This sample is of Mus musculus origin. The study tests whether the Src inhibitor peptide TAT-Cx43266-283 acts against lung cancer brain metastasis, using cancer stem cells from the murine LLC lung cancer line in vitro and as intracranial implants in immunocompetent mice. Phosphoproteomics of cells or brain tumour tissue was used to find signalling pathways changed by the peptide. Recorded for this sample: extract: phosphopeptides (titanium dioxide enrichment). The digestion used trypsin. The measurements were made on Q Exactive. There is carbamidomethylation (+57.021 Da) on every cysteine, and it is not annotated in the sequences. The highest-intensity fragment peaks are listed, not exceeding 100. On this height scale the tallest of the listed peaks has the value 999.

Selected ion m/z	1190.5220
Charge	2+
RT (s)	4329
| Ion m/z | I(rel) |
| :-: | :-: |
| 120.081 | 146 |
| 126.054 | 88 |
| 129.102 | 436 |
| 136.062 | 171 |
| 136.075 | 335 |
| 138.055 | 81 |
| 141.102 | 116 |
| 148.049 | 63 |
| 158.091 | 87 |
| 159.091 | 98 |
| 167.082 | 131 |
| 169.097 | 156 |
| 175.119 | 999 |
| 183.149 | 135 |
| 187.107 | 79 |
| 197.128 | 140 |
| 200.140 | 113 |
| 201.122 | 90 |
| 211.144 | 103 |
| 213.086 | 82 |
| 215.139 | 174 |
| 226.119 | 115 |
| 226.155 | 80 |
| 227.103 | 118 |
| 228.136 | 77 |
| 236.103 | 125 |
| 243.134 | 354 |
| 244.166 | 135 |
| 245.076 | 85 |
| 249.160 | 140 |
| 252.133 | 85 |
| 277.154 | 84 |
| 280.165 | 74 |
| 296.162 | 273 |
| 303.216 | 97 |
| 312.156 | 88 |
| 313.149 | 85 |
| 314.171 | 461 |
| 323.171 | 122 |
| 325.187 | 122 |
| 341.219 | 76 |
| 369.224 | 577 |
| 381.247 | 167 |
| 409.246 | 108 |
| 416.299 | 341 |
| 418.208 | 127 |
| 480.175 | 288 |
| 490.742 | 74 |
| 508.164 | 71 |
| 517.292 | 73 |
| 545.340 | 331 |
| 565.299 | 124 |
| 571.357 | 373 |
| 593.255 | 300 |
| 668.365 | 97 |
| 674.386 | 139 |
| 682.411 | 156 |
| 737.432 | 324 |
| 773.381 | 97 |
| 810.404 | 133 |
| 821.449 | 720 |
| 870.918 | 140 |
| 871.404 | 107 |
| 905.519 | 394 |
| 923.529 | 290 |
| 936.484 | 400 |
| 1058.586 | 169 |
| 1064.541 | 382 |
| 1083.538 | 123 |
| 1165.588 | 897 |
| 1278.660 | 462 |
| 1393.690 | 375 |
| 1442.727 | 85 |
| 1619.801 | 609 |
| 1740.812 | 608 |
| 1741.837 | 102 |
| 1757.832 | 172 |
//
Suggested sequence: ELALS(+79.97)S(+79.97)PEDLTQDFEELKR (0.99)
Mods: phosphorylation on S5 and phosphorylation on S6
Calculated monoisotopic mass: 2379.0284 Da
Share of listed intensity explained: 46%
Backbone bonds with an ion: 14 of 18
Observed mass: 2379.029 Da
Fragment annotation:
- 120.081: immonium F
- 158.091: y1-NH3
- 175.119: y1
- 215.139: a2
- 227.103: internal-PE
- 243.134: b2
- 245.076: internal-ED
- 296.162: b3-H2O
- 303.216: y2
- 314.171: b3
- 409.246: b4-H2O
- 416.299: y3
- 545.340: y4
- 674.386: y5
- 810.404: y13^2+
- 821.449: y6
- 936.484: y7
- 1064.541: y8
- 1165.588: y9
- 1278.660: y10
- 1393.690: y11
- 1619.801: y13